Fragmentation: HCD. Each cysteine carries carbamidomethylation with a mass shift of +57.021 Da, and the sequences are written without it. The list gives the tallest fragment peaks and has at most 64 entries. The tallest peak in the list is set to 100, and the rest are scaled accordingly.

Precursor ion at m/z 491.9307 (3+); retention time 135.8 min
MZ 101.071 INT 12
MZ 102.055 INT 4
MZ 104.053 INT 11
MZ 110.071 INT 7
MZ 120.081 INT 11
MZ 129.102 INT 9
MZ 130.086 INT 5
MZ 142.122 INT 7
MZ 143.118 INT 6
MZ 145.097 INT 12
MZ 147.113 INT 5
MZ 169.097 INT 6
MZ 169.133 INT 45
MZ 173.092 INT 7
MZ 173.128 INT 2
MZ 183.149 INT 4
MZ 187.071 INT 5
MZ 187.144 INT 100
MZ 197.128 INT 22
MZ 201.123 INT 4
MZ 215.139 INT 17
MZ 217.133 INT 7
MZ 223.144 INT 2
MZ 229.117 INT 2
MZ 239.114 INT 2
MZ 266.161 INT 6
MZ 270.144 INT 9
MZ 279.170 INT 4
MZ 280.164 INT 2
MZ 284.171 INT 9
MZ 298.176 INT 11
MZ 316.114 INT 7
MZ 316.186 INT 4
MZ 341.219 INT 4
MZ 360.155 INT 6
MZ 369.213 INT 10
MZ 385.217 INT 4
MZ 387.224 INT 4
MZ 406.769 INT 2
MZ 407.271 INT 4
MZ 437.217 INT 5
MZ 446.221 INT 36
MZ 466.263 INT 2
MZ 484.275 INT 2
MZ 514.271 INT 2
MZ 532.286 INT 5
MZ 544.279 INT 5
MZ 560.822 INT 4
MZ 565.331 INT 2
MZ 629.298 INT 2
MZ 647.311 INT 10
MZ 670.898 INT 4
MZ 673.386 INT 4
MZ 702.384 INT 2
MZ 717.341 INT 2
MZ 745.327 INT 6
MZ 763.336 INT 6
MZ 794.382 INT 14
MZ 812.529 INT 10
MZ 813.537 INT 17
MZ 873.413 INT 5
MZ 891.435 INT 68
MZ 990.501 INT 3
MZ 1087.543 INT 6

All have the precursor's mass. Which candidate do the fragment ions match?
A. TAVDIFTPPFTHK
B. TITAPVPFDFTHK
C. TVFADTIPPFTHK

The answer is B.

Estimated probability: 99%
Peak identities:
m/z 187.14: a2+
m/z 891.44: y7+
m/z 446.22: y7++
m/z 197.13: b2-H2O+
m/z 215.14: b2+
m/z 794.38: y6+
m/z 145.10: TA-CO internal
m/z 120.08: F immonium
m/z 298.18: b3-H2O+
m/z 647.31: y5+
m/z 369.21: b4-H2O+
m/z 284.17: y2+
m/z 270.14: TAP internal
m/z 129.10: y1-H2O+
m/z 110.07: H immonium
m/z 173.09: TA internal
m/z 169.10: AP internal
m/z 266.16: y2-H2O+
m/z 360.16: PFD internal
m/z 745.33: PFDFTH internal
m/z 1087.54: y9+
m/z 147.11: y1+
m/z 873.41: y7-H2O+
m/z 130.09: y1-NH3+
m/z 544.28: y9++
m/z 437.22: y7-H2O++
m/z 532.29: y4+
m/z 385.22: y3+
m/z 316.19: b3+
m/z 387.22: b4+
m/z 990.50: y8+
m/z 484.28: b5+
m/z 239.11: TH internal
m/z 466.26: b5-H2O+
m/z 514.27: y4-H2O+
m/z 629.30: y5-H2O+
m/z 565.33: b6-H2O+